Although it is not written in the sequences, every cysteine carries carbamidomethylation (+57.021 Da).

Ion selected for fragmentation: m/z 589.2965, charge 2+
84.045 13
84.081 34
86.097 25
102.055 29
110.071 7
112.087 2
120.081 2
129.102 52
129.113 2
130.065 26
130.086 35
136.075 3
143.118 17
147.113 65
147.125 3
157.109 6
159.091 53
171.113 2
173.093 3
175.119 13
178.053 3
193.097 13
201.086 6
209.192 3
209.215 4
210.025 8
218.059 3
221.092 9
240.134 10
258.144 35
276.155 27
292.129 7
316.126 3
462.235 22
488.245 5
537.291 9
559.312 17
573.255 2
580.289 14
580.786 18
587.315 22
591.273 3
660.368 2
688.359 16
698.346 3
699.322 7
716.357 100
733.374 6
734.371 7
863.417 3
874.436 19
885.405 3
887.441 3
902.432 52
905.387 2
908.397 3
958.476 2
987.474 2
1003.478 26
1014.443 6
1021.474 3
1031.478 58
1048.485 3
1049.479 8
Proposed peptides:
* RISTEEWEK: 0.99
Modifications: none | Matched intensity: 77% | Bonds covered: 6 of 8 | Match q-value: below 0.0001 | Source protein: Branched-chain-amino-acid aminotransferase (RAM_11100, A0A9R0U7N7) | Location: 259-267 | Species: Amycolatopsis mediterranei | Observed mass: 1176.578 Da | Order not shown by the fragments: S3-E5
Annotation: 147.11 is y1+ | 276.16 is y2+ | 462.24 is y3+ | 591.27 is y4+ | 908.40 is y7+ | 1021.47 is y8+ | 587.32 is b5+ | 716.36 is b6+ | 902.43 is b7+ | 1031.48 is b8+ | 129.10 is y1-H2O+ | 130.09 is y1-NH3+ | 258.14 is y2-H2O+ | 1003.48 is y8-H2O+ | 698.35 is b6-H2O+ | 699.32 is b6-NH3+ | 885.41 is b7-NH3+ | 1014.44 is b8-NH3+ | 129.11 is a1+ | 688.36 is a6+ | 874.44 is a7+ | 580.29 is precursor-H2O++ | 580.79 is precursor-NH3++ | 316.13 is internal-EW | 84.05 is imm E-H2O | 84.08 is imm K-NH3 | 86.10 is imm L/I | 102.06 is imm E | 112.09 is imm R-NH3 | 159.09 is imm W

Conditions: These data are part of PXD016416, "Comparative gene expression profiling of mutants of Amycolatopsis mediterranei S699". Sample origin: Amycolatopsis mediterranei S699. Proteome profiling compares wild type Amycolatopsis mediterranei S699 with the mutant DCO#34, which produces 24-desmethylrifamycin B, at 42 h and 96 h of growth to study how rifamycin and its analog are made. A strain that does not produce the analog serves as negative control. The sample: material: cells. Proteins were digested with trypsin. The mass spectrometer was Q Exactive.